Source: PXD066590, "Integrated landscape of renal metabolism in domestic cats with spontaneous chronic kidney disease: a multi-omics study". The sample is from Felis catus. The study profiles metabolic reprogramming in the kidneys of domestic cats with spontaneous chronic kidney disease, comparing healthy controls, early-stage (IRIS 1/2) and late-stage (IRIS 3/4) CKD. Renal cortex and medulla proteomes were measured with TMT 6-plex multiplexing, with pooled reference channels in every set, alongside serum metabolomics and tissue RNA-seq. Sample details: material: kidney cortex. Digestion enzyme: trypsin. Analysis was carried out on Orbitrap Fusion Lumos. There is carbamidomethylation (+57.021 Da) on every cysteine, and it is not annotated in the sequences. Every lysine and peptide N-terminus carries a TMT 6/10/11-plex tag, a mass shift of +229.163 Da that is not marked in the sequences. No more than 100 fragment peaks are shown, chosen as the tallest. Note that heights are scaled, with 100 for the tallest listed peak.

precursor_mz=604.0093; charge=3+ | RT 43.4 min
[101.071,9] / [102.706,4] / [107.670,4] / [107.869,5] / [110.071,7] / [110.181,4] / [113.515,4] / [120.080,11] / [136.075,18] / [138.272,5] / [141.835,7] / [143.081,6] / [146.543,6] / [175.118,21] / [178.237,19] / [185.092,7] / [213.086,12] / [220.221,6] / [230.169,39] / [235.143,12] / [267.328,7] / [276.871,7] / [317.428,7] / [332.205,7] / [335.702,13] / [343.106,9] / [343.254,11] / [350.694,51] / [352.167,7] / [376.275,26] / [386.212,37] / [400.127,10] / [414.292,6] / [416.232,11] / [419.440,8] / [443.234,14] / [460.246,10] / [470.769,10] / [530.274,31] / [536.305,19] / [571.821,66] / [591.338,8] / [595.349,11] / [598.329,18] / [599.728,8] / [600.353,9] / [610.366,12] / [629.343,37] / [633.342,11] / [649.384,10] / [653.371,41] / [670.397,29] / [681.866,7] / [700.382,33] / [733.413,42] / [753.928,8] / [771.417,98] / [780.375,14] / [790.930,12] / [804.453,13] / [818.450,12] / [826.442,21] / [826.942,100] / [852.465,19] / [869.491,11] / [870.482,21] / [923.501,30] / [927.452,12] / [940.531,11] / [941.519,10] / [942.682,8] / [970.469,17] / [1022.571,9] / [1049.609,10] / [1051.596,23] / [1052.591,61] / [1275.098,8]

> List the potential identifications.
N[Deamidated]ANVAAVAAQPLRER
Confidence: high

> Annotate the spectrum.
175.118: y1+
670.397: y5+
335.702: y5++
869.491: y7+
940.531: y8+
470.769: y8++
591.338: y11++
733.413: y14++
416.232: b2+
530.274: b3+
629.343: b4+
700.382: b5+
771.417: b6+
870.482: b7+
941.519: b8+
753.928: b13++
818.450: b14++
443.234: y3-NH3+
653.371: y5-NH3+
1022.571: y9-NH3+
598.329: precursor-NH3+++
101.071: Q immonium
230.169: cleaved tag

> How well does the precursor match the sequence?
Theoretical m/z = 604.0093, thus error = 0.0 ppm.

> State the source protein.
Apolipoprotein E (NOP53, A0ABI7Y5R7), residues 423 to 437.